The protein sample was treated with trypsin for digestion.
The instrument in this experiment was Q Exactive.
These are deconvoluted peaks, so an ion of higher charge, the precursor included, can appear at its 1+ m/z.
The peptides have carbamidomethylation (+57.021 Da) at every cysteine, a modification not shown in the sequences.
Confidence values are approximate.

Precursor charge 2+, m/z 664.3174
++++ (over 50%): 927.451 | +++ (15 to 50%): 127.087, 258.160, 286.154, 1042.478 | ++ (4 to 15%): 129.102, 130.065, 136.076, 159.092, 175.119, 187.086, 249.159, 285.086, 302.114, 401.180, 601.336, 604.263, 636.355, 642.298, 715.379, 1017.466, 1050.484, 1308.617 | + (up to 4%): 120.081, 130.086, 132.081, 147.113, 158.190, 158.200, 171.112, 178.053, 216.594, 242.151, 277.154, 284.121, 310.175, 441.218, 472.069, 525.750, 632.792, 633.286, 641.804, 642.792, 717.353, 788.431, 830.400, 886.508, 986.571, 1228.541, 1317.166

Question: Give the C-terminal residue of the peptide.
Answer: Arginine, i.e. R.

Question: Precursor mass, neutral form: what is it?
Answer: First m/z − 1.00728, then × 2: 1326.620 Da.

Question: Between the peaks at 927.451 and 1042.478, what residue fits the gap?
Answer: That is a gap of 115.027, so it matches aspartate (D) (residue mass 115.027).

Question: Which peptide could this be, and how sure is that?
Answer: VWDPDNPLTDR
Probability: 99%
Runners-up: none close

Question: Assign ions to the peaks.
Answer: y1 175.119; y5 601.336; y6 715.379; y7 830.400; y8 927.451; y9 1042.478; b2 286.154; b3 401.180; a2 258.160; internal WD 302.114; immonium W 159.092